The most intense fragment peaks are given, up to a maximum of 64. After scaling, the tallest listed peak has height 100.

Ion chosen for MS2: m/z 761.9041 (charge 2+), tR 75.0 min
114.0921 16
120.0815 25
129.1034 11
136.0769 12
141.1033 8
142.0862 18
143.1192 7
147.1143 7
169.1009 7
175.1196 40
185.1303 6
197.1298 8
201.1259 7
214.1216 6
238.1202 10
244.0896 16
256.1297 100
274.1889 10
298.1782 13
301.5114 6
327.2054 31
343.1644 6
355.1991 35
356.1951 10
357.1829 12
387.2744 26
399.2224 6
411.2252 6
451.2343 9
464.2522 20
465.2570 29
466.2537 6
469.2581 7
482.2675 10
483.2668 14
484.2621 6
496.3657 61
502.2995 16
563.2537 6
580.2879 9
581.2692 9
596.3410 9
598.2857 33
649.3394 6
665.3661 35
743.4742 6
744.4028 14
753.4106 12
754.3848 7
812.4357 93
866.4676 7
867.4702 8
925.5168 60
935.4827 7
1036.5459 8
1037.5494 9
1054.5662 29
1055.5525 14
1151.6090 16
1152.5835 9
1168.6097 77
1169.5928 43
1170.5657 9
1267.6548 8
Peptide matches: {"[Formyl]-INVNEIFYDLVR": "probable"}
Formula: C70H107N17O21
Share of listed intensity explained: 60%
Bonds covered: 11 of 11
Observed mass: 1521.794 Da
Order not fixed by the main ion series: none
Ion assignments:
a1 114.0921
imm(F) 120.0815
imm(Y) 136.0769
b1 142.0862
y1 175.1196
int. NV 214.1216
b2-H2O 238.1202
b2 256.1297
y2 274.1889
a3 327.2054
int. VNE 343.1644
b3 355.1991
y3 387.2744
b4-H2O 451.2343
y4 502.2995
b5 598.2857
y5 665.3661
y6 812.4357
y7 925.5168
y8-H2O 1036.5459
y8-NH3 1037.5494
y8 1054.5662
y9 1168.6097
y10 1267.6548

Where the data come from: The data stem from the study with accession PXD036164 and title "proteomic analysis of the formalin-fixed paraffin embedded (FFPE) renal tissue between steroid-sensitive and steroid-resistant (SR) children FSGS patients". Organism of origin: Homo sapiens. Recorded for this sample: material: kidney biopsy, formalin-fixed paraffin-embedded; clinical group: focal segmental glomerulosclerosis (children). Enzyme used for proteolysis: trypsin. The instrument in this experiment was Q Exactive HF; ions were fragmented by HCD.